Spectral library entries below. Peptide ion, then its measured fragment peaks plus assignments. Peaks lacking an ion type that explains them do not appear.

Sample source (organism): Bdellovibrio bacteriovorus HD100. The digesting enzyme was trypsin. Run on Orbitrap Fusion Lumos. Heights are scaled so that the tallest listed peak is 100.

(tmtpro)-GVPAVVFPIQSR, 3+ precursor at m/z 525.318
120.080	21 immonium F
175.118	5 y1
183.149	6 internal PI-CO
211.144	4 internal PI
242.149	4 internal IQ
262.150	4 y2
268.164	3 internal VPA
300.676	22 y5++
305.214	4 intact tag
339.202	8 internal PIQ
362.236	11 b1
373.183	5 y3-NH3
374.210	4 y6++
390.208	14 y3
433.308	8 a2
461.303	66 b2
486.269	3 y4-NH3
503.292	17 y4
583.319	9 y5-NH3
600.344	98 y5
601.393	9 a4
629.393	100 b4
700.466	10 a5
728.461	62 b5
730.383	3 y6-NH3
747.412	48 y6
827.528	10 b6
846.481	29 y7
945.556	3 y8
1016.589	2 y9
Conf.: near certain

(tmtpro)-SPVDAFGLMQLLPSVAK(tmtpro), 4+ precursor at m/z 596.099
120.080	55 immonium F
185.092	12 internal PS
260.105	25 internal MQ
373.189	29 internal LMQ
392.246	54 b1
403.258	38 y5++
451.318	67 y1
522.355	91 y2
588.366	20 b3
621.423	17 y3
703.390	71 b4
708.455	27 y4
774.427	74 b5
805.506	100 y5
918.592	8 y6
978.519	45 b7
1063.604	7 a8
1091.601	11 b8
1222.639	7 b9
Conf.: near certain

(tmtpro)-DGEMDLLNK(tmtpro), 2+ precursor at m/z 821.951
305.214	36 intact tag
420.240	44 b1
451.320	49 y1
565.361	63 y2
606.305	30 b3
678.446	47 y3
737.342	13 b4
791.529	37 y4
812.950	14 prec-H2O++
813.443	19 prec-NH3++
852.371	100 b5
906.554	13 y5
965.454	64 b6
1078.540	46 b7
1192.582	24 b8
1223.660	19 y8
Conf.: near certain

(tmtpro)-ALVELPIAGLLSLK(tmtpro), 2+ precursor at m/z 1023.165
376.251	54 b1
451.319	69 y1
489.337	46 b2
588.401	72 b3
651.443	38 y3
717.448	100 b4
764.522	60 y4
830.532	98 b5
1215.798	91 y9
Conf.: near certain

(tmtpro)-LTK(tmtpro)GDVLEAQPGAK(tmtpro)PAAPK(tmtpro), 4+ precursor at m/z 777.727
305.213	16 intact tag
418.299	14 b1
451.319	22 y1
476.327	5 b3++
504.840	5 b4++
548.372	95 y2
562.351	54 b5++
610.402	8 y6++
611.885	29 b6++
619.409	19 y3
658.420	28 internal PGAK(tmtpro)
668.426	27 b7++
722.959	94 y9++
732.948	39 b8++
768.466	43 b9++
774.470	46 b14+++
787.498	100 y5
822.511	10 y11++
830.500	8 b16+++
832.496	68 b10++
887.030	7 y12++
897.546	13 y18+++
945.055	7 b13++
1161.202	7 b14++
1219.800	5 y6
1444.912	10 y9
1464.894	5 b8
1663.978	12 b10
Conf.: near certain